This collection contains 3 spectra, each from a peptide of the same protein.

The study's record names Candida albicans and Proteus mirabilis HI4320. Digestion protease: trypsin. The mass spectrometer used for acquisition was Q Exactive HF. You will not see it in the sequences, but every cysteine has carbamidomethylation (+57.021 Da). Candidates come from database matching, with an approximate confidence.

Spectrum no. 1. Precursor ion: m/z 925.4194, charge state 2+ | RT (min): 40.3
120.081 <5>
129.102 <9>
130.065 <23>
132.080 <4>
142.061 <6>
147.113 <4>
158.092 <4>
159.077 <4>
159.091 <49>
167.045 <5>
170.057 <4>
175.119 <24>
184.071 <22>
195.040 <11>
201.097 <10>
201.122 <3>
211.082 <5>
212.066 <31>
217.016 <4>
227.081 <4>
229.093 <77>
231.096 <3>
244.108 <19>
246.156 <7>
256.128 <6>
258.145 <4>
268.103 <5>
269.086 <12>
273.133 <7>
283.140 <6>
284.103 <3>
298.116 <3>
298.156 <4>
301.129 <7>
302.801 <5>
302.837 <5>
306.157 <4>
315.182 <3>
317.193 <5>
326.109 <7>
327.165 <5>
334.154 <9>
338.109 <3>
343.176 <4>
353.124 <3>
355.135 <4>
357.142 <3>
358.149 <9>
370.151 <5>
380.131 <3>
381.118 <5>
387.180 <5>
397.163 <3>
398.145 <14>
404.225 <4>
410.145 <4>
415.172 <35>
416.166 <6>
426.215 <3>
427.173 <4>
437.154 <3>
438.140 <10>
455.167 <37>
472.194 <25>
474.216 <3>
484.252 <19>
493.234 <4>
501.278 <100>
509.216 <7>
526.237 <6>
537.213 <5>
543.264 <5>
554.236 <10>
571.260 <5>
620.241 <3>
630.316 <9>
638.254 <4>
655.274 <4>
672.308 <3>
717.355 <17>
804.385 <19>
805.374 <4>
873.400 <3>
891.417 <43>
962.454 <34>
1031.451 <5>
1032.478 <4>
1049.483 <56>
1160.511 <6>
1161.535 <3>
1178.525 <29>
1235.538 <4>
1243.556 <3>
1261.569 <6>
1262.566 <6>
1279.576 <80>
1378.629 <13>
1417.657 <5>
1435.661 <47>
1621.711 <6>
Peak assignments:
y1: 175.12
y2: 246.16
y3: 317.19
y4: 404.23
y5: 501.28
y6: 630.32
y7: 717.36
y8: 804.39
y9: 891.42
y10: 962.45
y11: 1049.48
y12: 1178.53
y13: 1279.58
y14: 1378.63
y15: 1435.66
b2: 229.09
b3: 415.17
b4: 472.19
b5: 571.26
b6: 672.31
y1-NH3: 158.09
y5-NH3: 484.25
y9-H2O: 873.40
y12-H2O: 1160.51
y13-H2O: 1261.57
y15-H2O: 1417.66
b2-H2O: 211.08
b2-NH3: 212.07
b3-H2O: 397.16
b3-NH3: 398.15
b4-NH3: 455.17
b5-NH3: 554.24
a2: 201.10
a3: 387.18
a5: 543.26
internal SA: 159.08
internal VT: 201.12
internal TE: 231.10
internal WG: 244.11
internal PSA: 256.13
internal GVT: 258.15
internal NW-CO: 273.13
internal NW: 301.13
internal PSAA: 327.17
internal WGV: 343.18
internal NWG: 358.15
immonium W: 159.09
y13-H2O isotope: 1262.57
Top candidate: NNWGVTESASSSEPSAAR (confident, 99%)

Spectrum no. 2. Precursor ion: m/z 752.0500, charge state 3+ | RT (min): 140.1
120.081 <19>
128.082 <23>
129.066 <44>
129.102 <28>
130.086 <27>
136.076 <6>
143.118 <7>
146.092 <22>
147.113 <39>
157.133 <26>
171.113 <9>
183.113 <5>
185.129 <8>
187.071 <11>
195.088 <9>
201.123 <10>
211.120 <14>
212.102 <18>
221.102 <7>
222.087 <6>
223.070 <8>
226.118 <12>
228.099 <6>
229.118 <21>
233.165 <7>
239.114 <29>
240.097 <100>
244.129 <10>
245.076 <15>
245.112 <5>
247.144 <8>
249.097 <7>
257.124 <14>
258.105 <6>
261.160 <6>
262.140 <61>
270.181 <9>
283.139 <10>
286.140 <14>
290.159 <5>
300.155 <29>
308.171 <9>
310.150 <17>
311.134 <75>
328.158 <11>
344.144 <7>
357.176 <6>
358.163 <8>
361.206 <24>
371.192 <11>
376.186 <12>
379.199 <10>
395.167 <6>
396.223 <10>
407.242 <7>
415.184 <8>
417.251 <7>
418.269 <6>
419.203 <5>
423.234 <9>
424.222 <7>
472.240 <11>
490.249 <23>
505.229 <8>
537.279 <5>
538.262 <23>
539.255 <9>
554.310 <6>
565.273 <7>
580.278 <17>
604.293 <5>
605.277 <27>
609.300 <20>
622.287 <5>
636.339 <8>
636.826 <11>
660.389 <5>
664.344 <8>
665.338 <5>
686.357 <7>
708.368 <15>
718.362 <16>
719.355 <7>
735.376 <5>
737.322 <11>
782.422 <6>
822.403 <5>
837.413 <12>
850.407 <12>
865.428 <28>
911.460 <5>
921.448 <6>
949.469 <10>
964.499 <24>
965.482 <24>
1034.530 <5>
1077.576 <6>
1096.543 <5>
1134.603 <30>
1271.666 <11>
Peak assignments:
y1: 147.11
y2: 262.14
y3: 361.21
y4: 490.25
y5: 605.28
y6: 718.36
y7: 865.43
y8: 964.50
y9: 1077.58
y10: 1134.60
y11: 1271.67
y11 2+: 636.34
b2: 257.12
b3: 328.16
y1-H2O: 129.10
y1-NH3: 130.09
y2-H2O: 244.13
y2-NH3: 245.11
y4-H2O: 472.24
b2-H2O: 239.11
b2-NH3: 240.10
b3-H2O: 310.15
b3-NH3: 311.13
b4-H2O: 423.23
b4-NH3: 424.22
b5-H2O: 538.26
b6-H2O: 609.30
b7-H2O: 708.37
b8-H2O: 837.41
b11-H2O 2+: 580.28
b12-H2O 2+: 636.83
b13-H2O 2+: 686.36
internal AV-CO: 143.12
internal AI-CO: 157.13
internal AV: 171.11
internal AI: 185.13
internal DA: 187.07
internal HG: 195.09
internal ID-CO: 201.12
internal ID: 229.12
internal FI-CO: 233.17
internal DE: 245.08
internal VF: 247.14
internal FI: 261.16
internal GIV: 270.18
internal DAV: 286.14
internal AID: 300.16
internal HGI: 308.17
internal DEV: 344.14
internal VEQ: 357.18
internal IDE: 358.16
internal AIDA: 371.19
internal FID: 376.19
internal EQH: 395.17
internal HGIV: 407.24
internal DAVE: 415.18
internal GIVF: 417.25
internal FIDE: 505.23
immonium F: 120.08
Top candidate: QQAIDAVEQHGIVFIDEVDK (confident, 99%)

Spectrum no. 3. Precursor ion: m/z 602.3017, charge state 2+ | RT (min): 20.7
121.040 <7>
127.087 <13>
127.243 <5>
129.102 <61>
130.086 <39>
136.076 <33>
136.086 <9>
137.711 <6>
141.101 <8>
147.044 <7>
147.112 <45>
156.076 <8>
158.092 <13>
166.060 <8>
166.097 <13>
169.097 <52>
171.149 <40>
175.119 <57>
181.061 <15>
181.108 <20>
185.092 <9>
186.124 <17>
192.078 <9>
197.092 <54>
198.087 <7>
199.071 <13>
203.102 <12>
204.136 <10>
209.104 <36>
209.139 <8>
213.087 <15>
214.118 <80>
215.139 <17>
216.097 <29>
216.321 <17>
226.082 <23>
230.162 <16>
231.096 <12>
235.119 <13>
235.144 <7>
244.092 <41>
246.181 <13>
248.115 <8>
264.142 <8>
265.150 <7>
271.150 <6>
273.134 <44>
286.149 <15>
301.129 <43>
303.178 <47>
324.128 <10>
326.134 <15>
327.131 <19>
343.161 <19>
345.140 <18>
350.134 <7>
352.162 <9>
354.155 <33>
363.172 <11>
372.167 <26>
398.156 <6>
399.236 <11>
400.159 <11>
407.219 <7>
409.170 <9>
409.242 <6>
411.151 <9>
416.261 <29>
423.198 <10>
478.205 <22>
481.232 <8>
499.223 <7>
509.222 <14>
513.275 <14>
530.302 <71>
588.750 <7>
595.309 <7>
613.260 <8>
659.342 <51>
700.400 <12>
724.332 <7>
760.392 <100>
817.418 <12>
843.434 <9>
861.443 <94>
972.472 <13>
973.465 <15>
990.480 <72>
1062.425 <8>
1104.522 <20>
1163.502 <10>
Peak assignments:
y1: 175.12
y3: 303.18
y4: 416.26
y5: 530.30
y6: 659.34
y7: 760.39
y8: 861.44
y9: 990.48
y10: 1104.52
b2: 214.12
b3: 343.16
y1-NH3: 158.09
y3-NH3: 286.15
y4-NH3: 399.24
y5-NH3: 513.28
y8-H2O: 843.43
y9-H2O: 972.47
y9-NH3: 973.47
b2-NH3: 197.09
b3-NH3: 326.13
a2: 186.12
internal TT-H2O: 185.09
internal TT: 203.10
internal ET-H2O: 213.09
internal NE-CO: 216.10
internal NE-H2O: 226.08
internal ET: 231.10
internal NE: 244.09
internal NET-H2O: 327.13
internal NET: 345.14
Top candidate: VNETTENIGAR (confident, 99%)

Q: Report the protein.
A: ATP-dependent protease ATPase subunit HslU (hslU, B4F171, Proteus mirabilis).

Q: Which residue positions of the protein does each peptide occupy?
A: NNWGVTESASSSEPSAAR (141-158), QQAIDAVEQHGIVFIDEVDK (243-262), VNETTENIGAR (386-396).

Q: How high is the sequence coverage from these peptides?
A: Residues covered: 49; residues in the protein: 446; coverage: 11%.